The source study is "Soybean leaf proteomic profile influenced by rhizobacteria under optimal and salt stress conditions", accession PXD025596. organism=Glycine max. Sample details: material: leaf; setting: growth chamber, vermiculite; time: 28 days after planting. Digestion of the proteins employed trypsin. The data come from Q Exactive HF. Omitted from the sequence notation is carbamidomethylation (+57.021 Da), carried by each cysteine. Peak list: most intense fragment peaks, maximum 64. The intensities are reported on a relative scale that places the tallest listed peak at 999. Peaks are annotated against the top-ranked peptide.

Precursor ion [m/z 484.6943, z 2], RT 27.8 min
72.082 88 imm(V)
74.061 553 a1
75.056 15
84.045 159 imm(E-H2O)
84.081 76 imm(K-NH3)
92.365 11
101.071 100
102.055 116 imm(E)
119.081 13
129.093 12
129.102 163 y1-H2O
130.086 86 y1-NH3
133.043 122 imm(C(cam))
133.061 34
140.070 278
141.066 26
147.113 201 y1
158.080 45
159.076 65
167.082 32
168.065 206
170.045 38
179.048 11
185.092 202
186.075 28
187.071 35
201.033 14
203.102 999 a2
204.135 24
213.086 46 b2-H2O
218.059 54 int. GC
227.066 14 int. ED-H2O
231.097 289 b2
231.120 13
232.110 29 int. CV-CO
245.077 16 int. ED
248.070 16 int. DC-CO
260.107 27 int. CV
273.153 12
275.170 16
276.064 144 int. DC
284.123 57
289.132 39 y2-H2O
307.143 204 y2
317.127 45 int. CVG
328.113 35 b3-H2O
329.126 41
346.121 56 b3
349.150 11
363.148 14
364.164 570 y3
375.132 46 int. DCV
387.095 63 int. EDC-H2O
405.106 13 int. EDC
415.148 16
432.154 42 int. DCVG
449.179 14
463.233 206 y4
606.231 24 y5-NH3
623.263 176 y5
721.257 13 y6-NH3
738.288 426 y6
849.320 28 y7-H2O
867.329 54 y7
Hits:
#1 TEDCVGCK (prob. 99%)
Elemental formula: C36H61N11O16S2 | Precursor error: +0.1 ppm | Explained intensity: 79% | Bonds covered: 7 of 7 | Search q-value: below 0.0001 | Protein match: Photosystem I iron-sulfur center (psaC, Q2PMN3) | Observed mass: 967.374 Da | Order not shown by the fragments: none